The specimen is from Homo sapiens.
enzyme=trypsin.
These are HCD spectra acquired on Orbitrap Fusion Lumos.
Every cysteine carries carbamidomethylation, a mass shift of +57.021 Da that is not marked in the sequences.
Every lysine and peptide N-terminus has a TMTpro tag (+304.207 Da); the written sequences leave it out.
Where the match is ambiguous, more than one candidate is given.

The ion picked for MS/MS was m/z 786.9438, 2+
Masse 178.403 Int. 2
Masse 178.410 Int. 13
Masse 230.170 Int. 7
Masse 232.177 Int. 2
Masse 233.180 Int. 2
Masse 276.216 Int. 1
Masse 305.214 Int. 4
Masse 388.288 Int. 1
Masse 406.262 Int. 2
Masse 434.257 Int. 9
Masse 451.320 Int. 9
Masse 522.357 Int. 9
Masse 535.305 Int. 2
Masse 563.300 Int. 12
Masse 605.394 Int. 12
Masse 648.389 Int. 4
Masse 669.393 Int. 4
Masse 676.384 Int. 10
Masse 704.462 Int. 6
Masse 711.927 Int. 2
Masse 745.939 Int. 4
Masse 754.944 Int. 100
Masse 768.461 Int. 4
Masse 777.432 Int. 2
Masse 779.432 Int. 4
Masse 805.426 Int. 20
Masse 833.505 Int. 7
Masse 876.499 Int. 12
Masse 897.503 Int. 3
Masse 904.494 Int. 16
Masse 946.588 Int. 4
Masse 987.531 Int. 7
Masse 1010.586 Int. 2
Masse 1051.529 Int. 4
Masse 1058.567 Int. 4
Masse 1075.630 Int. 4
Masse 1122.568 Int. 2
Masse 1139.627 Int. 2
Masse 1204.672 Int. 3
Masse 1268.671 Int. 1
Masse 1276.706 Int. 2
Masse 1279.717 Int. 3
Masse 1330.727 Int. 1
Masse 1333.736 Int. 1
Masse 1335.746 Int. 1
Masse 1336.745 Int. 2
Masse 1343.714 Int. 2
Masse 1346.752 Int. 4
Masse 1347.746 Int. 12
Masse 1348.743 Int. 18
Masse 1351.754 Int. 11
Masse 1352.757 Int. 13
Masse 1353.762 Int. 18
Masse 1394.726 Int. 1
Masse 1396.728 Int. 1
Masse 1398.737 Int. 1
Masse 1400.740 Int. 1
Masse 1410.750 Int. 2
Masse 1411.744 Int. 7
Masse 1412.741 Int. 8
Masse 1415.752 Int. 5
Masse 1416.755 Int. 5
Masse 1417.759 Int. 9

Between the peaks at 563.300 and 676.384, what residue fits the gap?
Spacing 113.084 -> leucine or isoleucine (L/I), residue mass 113.084.

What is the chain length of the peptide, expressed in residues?
The peptide has 8 residues.

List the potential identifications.
EEIEVM[Oxidation]AK, 0.99

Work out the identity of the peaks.
ion	m/z
intact tag	305.21
a1	406.26
b1	434.26
y1	451.32
y2	522.36
a2	535.31
b2	563.30
y3-CH4SO	605.39
a3	648.39
y3	669.39
b3	676.38
y4-CH4SO	704.46
p-CH4SO(2+)	754.94
y4	768.46
a4	777.43
b4	805.43
y5-CH4SO	833.51
a5	876.50
y5	897.50
b5	904.49
y6-CH4SO	946.59
b6-CH4SO	987.53
y6	1010.59
b6	1051.53
b7-CH4SO	1058.57
y7-CH4SO	1075.63
b7	1122.57
y7	1139.63

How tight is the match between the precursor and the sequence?
We calculate m/z 786.9436, so the error is +0.3 ppm.

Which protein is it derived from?
CAAX prenyl protease 1 homolog (ZMPSTE24, O75844), residues 236 to 243.

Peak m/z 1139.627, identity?
The m/z 1139.627 peak is y7, meaning the last 7 residues (EIEVMAK), charge 1+.